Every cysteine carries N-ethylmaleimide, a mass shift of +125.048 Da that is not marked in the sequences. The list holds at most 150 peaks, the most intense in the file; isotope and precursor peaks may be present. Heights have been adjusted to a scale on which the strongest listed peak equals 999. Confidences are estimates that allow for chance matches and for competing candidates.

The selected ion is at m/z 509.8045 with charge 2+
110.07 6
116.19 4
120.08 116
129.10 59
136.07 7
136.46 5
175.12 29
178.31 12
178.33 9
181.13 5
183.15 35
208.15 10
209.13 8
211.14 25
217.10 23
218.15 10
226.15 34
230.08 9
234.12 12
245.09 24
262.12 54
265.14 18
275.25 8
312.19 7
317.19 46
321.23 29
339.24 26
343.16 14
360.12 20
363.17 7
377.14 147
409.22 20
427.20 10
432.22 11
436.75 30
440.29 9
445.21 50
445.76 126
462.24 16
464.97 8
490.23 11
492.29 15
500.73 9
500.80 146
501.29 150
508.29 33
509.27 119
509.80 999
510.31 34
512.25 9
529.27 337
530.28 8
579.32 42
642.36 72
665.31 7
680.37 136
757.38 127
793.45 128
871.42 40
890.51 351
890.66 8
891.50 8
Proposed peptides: {"KPLTAVSFR": "very strong, 99%"}
Formula: C47H79N13O12; Calculated mass: 1017.5971 Da; Precursor error: -2.6 ppm; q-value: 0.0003; Observed mass: 1017.594 Da
Ions assigned:
m/z 509.80: p^2
m/z 890.51: y8
m/z 501.29: p-NH3^2
m/z 500.80: p-H2O^2
m/z 680.37: y6
m/z 793.45: y7
m/z 445.76: y8^2
m/z 120.08: immonium F
m/z 579.32: y5
m/z 183.15: PL-CO internal
m/z 226.15: b2
m/z 510.31: p^2 M+1
m/z 436.75: y8-H2O^2
m/z 321.23: b3-H2O
m/z 175.12: y1
m/z 339.24: b3
m/z 211.14: PL internal
m/z 409.22: y3
m/z 208.15: b2-H2O
m/z 440.29: b4
m/z 209.13: b2-NH3
m/z 312.19: PLT internal
Further peaks fit a co-eluting peptide: FNDLPDAAR, 2+, precursor 509.75. Ions: b2 262.12, y3 317.19, b3 377.14, y4 432.22, y5 529.27, y6 642.36, y7 757.38, y8 871.42

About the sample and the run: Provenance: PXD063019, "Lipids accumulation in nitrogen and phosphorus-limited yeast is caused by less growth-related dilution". Species in the dataset: Yarrowia lipolytica and Rhodotorula toruloides. The sample: strain: IFO0880; material: cells; method: label-free data-dependent acquisition, Orbitrap Fusion Lumos. The sample was digested using trypsin. The peptide ions were fragmented by HCD.